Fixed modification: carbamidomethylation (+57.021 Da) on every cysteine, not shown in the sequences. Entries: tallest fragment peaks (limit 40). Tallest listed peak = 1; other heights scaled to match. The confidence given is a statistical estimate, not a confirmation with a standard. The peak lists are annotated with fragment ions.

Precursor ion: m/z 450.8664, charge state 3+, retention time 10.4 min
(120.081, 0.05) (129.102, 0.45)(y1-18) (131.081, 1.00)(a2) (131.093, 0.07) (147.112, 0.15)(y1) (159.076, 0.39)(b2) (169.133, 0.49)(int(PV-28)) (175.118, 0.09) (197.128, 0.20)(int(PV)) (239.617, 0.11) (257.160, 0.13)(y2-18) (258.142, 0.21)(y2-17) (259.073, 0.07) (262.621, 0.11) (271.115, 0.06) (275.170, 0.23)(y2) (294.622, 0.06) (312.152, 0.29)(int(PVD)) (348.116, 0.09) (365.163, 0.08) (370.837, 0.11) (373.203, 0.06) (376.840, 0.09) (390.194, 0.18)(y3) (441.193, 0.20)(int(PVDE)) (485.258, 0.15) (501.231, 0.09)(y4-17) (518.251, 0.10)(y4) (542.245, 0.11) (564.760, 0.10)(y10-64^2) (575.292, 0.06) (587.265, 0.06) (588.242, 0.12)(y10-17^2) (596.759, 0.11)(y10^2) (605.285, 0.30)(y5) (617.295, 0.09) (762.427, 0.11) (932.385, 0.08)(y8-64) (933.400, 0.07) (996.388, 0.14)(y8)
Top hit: SAPVDEM(ox)SQDQK
P(correct): 0.99
Lower-ranked matches: none
Mods: oxidation on M7
Molecular formula: C53H87N15O24S
Share of listed intensity explained: 75%
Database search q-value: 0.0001
Order taken from the database: S1-A2, P3-V4, D5-M7

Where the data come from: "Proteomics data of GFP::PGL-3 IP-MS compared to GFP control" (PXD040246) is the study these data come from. The origin of the sample is Caenorhabditis elegans. Recorded for this sample: material: embryos; treatment: heat stress (26 °C); extract: GFP-Trap immunoprecipitation. The peptides come from proteins digested with trypsin. The instrument in this experiment was Orbitrap Exploris 480; ions were fragmented by HCD.